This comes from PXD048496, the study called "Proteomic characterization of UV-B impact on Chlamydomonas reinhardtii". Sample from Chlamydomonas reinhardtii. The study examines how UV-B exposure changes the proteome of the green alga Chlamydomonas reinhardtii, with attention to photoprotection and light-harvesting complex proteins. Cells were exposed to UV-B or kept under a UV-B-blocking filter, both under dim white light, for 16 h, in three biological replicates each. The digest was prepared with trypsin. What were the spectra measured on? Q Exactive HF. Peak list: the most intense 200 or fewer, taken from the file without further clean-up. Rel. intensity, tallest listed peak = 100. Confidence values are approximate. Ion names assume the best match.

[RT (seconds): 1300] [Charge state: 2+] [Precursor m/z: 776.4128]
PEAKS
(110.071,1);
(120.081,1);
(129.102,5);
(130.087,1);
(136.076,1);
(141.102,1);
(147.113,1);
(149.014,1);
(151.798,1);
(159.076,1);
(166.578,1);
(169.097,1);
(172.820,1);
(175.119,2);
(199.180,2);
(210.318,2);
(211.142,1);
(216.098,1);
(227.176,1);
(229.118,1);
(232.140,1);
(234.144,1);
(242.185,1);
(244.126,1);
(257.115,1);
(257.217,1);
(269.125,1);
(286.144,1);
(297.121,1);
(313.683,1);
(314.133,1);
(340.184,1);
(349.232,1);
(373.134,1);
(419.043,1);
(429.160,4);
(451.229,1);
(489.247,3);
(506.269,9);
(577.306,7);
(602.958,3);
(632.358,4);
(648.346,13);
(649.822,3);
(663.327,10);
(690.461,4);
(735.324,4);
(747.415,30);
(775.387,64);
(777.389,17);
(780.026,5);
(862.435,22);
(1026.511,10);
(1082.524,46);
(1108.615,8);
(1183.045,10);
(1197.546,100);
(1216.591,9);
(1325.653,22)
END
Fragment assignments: 136.076 immonium Y; 141.102 int. AP-CO; 169.097 int. AP; 175.119 y1; 199.180 a2; 227.176 b2; 242.185 int. LK; 244.126 int. KD; 489.247 y4-NH3; 506.269 y4; 577.306 y5; 648.346 y6; 663.327 y12++; 747.415 y7; 862.435 y8; 1082.524 y10; 1197.546 y11; 1325.653 y12
Peptide candidates:
#1 ILKDGYDVAAPYAR [high]
PTMs: none
Chemical formula: C71H110N18O21
Theoretical neutral mass: 1550.8093 Da
Mass error: +1.1 ppm
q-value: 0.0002